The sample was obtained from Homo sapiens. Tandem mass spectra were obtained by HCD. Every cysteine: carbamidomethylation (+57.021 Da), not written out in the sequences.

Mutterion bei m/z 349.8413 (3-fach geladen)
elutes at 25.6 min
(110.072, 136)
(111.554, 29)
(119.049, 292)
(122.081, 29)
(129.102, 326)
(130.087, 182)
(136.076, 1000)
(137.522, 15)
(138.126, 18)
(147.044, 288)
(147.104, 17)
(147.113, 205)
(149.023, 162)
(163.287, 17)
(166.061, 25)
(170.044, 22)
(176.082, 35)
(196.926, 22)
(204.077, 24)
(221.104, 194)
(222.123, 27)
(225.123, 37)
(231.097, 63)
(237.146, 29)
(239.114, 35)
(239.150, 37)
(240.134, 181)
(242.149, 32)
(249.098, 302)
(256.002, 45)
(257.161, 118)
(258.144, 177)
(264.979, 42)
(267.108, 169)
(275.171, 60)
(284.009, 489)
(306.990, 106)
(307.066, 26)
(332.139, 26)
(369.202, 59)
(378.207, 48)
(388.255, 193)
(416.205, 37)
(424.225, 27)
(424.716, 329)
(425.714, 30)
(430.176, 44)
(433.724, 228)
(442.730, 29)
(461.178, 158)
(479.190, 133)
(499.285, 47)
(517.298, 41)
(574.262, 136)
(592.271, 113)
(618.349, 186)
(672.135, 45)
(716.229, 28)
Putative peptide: YEHTELQK
Conf.: 0.99
Theoretical neutral mass: 1046.5033 Da
Precursor error: -1.1 ppm
Backbone bonds with an ion: 7 of 7
From protein: Radial spoke head protein 9 homolog (RSPH9, Q9H1X1)
Protein's organism: Homo sapiens
Neutral mass: 1046.502 Da
Residues the ladder does not order: none
Peak identities:
(110.072, 136) [imm H]
(111.554, 29) [?]
(119.049, 292) [?]
(122.081, 29) [?]
(129.102, 326) [y1-H2O+]
(130.087, 182) [y1-NH3+]
(136.076, 1000) [imm Y]
(137.522, 15) [?]
(138.126, 18) [?]
(147.044, 288) [?]
(147.104, 17) [?]
(147.113, 205) [y1+]
(149.023, 162) [?]
(163.287, 17) [?]
(166.061, 25) [?]
(170.044, 22) [?]
(176.082, 35) [?]
(196.926, 22) [?]
(204.077, 24) [?]
(221.104, 194) [?]
(222.123, 27) [?]
(225.123, 37) [?]
(231.097, 63) [?]
(237.146, 29) [?]
(239.114, 35) [?]
(239.150, 37) [?]
(240.134, 181) [?]
(242.149, 32) [?]
(249.098, 302) [?]
(256.002, 45) [?]
(257.161, 118) [y2-H2O+]
(258.144, 177) [y2-NH3+]
(264.979, 42) [?]
(267.108, 169) [?]
(275.171, 60) [y2+]
(284.009, 489) [?]
(306.990, 106) [?]
(307.066, 26) [?]
(332.139, 26) [?]
(369.202, 59) [y6-H2O++]
(378.207, 48) [y6++]
(388.255, 193) [y3+]
(416.205, 37) [?]
(424.225, 27) [?]
(424.716, 329) [?]
(425.714, 30) [?]
(430.176, 44) [b3+]
(433.724, 228) [y7-H2O++]
(442.730, 29) [y7++]
(461.178, 158) [?]
(479.190, 133) [?]
(499.285, 47) [y4-H2O+]
(517.298, 41) [y4+]
(574.262, 136) [?]
(592.271, 113) [?]
(618.349, 186) [y5+]
(672.135, 45) [?]
(716.229, 28) [?]